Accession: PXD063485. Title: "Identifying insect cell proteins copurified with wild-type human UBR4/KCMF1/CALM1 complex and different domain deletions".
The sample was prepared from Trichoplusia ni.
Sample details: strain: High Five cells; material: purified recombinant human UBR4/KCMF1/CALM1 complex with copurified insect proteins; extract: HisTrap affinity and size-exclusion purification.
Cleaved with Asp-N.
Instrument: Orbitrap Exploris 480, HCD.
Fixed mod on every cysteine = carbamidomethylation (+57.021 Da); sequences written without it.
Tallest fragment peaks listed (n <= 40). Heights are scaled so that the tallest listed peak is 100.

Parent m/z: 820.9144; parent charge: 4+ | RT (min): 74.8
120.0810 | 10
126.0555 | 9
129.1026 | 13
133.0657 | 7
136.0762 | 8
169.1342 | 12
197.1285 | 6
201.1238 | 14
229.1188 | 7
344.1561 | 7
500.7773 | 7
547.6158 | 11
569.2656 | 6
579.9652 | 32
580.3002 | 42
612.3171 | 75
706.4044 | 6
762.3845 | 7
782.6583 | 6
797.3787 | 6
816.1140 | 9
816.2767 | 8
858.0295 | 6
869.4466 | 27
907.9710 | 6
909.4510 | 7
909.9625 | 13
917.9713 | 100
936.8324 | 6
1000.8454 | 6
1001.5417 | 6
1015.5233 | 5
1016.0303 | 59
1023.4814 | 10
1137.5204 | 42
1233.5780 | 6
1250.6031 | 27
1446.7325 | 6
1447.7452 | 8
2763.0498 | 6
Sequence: DLSDVHQDLNIPVPPPASAANEPNAKRQRM
How sure: probable
Modified residues: none
Elemental formula: C139H226N44O46S
Monoisotopic mass: 3279.6419 Da
Intensity explained: 78%
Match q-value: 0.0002
From protein: Proteasome activator complex subunit 3 isoform X1 (LOC113498463, A0A7E5W0X8)
Protein's organism: Trichoplusia ni
Neutral mass: 3279.628 Da
Identified fragments: y17^2 at 917.9713, y17^3 at 612.3171, y19^2 at 1016.0303, y16^3 M+1 at 580.3002, b10 at 1137.5204, y16^3 at 579.9652, b16^2 at 869.4466, b11 at 1250.6031, a2 at 201.1238, int. PV-CO at 169.1342, y15^3 at 547.6158, b9 at 1023.4814, b13 M+1 at 1447.7452, y17-NH3^2 at 909.4510, y8^2 at 500.7773, int. SAAN at 344.1561, b2 at 229.1188, b13 at 1446.7325, int. PV at 197.1285, b11-NH3 at 1233.5780, b10^2 at 569.2656